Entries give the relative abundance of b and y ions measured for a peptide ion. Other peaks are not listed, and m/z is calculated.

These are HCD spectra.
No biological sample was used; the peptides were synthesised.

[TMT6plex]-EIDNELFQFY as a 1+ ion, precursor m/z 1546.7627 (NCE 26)
359.213, 6 "b1"
472.297, 9 "b2"
587.324, 37 "b3"
701.367, 9 "b4"
830.409, 46 "b5"
943.493, 73 "b6"
1090.562, 77 "b7"
1218.620, 100 "b8"
1365.689, 67 "b9"

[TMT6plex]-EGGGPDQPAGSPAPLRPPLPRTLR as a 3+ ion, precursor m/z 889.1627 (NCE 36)
175.119, 19 "y1"
359.213, 25 "b1"
416.234, 6 "b2"
473.256, 12 "b3"
475.301, 6 "y8^2"
530.277, 12 "b4"
742.357, 100 "b6"
858.947, 31 "b16^2"
870.415, 38 "b7"
898.536, 19 "y17^2"
949.594, 19 "y8"
962.566, 81 "y18^2"
1068.605, 6 "y20^2"
1154.138, 19 "y23^2"
1182.559, 12 "b11"
1246.185, 25 "b23^2"

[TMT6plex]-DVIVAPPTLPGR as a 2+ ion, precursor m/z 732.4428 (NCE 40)
175.119, 22 "y1"
232.140, 2 "y2"
320.692, 1 "y6^2"
329.193, 34 "y3"
345.197, 100 "b1"
369.219, 2 "y7^2"
442.277, 9 "y4"
444.266, 76 "b2"
543.325, 3 "y5"
557.350, 76 "b3"
640.378, 7 "y6"
656.418, 55 "b4"
727.455, 54 "b5"
737.430, 46 "y7"
808.468, 22 "y8"
824.508, 1 "b6"
907.536, 18 "y9"
1020.620, 14 "y10"
1022.608, 2 "b8"
1119.688, 17 "y11"
1289.767, 1 "b11"

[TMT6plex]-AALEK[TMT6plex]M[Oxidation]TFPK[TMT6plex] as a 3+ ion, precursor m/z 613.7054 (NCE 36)
301.207, 14 "b1"
372.244, 12 "b2"
376.276, 10 "y1"
473.328, 53 "y2"
485.328, 10 "b3"
486.318, 15 "b5^2"
559.836, 3 "b6^2"
610.360, 4 "b7^2"
613.373, 5 "y6^2"
614.371, 100 "b4"
620.397, 24 "y3"
677.894, 1 "y7^2"
683.894, 5 "b8^2"
721.445, 9 "y4"
734.436, 2 "y8^2"
769.954, 3 "y9^2"
868.480, 1 "y5"
971.629, 1 "b5"
1118.664, 1 "b6"
1463.833, 6 "b9"

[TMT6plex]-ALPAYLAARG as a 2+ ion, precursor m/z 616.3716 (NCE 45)
232.140, 7 "y2"
301.207, 100 "b1"
303.178, 8 "y3"
374.215, 10 "y4"
414.291, 54 "b2"
487.299, 7 "y5"
511.344, 4 "b3"
582.381, 47 "b4"
650.362, 5 "y6"
721.399, 5 "y7"
745.445, 31 "b5"
818.452, 20 "y8"
858.529, 3 "b6"
929.566, 1 "b7"
931.536, 5 "y9"

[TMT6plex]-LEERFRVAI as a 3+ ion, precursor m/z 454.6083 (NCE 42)
132.102, 48 "y1"
203.139, 20 "y2"
343.254, 100 "b1"
379.224, 45 "b4^2"
381.243, 16 "y6^2"
445.764, 32 "y7^2"
452.758, 10 "b5^2"
458.309, 10 "y4"
472.297, 98 "b2"
510.285, 31 "y8^2"
530.809, 3 "b6^2"
580.343, 3 "b7^2"
601.339, 23 "b3"
605.377, 31 "y5"
904.509, 6 "b5"

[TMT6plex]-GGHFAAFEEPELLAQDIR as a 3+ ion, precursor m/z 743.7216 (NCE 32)
175.119, 6 "y1"
241.140, 9 "b3^2"
288.203, 35 "y2"
314.674, 35 "b4^2"
344.213, 2 "b2"
350.192, 74 "b5^2"
385.711, 100 "b6^2"
403.230, 4 "y3"
459.245, 17 "b7^2"
481.272, 31 "b3"
523.766, 36 "b8^2"
527.798, 13 "y9^2"
531.289, 7 "y4"
588.288, 26 "b9^2"
602.326, 25 "y5"
628.340, 12 "b4"
636.814, 3 "b10^2"
699.378, 19 "b5"
701.335, 9 "b11^2"
715.410, 22 "y6"
757.878, 3 "b12^2"
770.415, 24 "b6"
828.494, 18 "y7"
917.483, 8 "b7"
957.536, 10 "y8"
1046.526, 11 "b8"
1054.589, 74 "y9"
1175.568, 16 "b9"
1183.632, 13 "y10"
1312.674, 10 "y11"
1459.743, 5 "y12"
1530.780, 3 "y13"

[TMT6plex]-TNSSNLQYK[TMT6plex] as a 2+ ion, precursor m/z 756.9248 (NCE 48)
331.218, 62 "b1"
376.276, 69 "y1"
445.261, 51 "b2"
532.293, 38 "b3"
539.339, 45 "y2"
619.325, 43 "b4"
667.398, 18 "y3"
733.368, 100 "b5"
780.482, 8 "y4"
846.452, 20 "b6"
974.510, 9 "b7"

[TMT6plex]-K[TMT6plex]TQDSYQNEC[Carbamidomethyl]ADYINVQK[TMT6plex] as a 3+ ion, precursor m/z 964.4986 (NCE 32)
344.742, 3 "b2^2"
376.276, 51 "y1"
408.771, 4 "b3^2"
466.284, 59 "b4^2"
504.334, 70 "y2"
509.800, 18 "b5^2"
587.428, 7 "b1"
591.332, 21 "b6^2"
603.403, 30 "y3"
655.361, 36 "b7^2"
712.383, 34 "b8^2"
717.446, 100 "y4"
776.904, 38 "b9^2"
830.530, 42 "y5"
856.919, 22 "b10^2"
892.438, 8 "b11^2"
931.561, 22 "b4"
949.951, 60 "b12^2"
993.593, 27 "y6"
1031.483, 19 "b13^2"
1088.025, 8 "b14^2"
1108.620, 27 "y7"
1179.657, 19 "y8"
1181.657, 18 "b6"
1309.715, 8 "b7"
1339.688, 12 "y9"
1423.758, 5 "b8"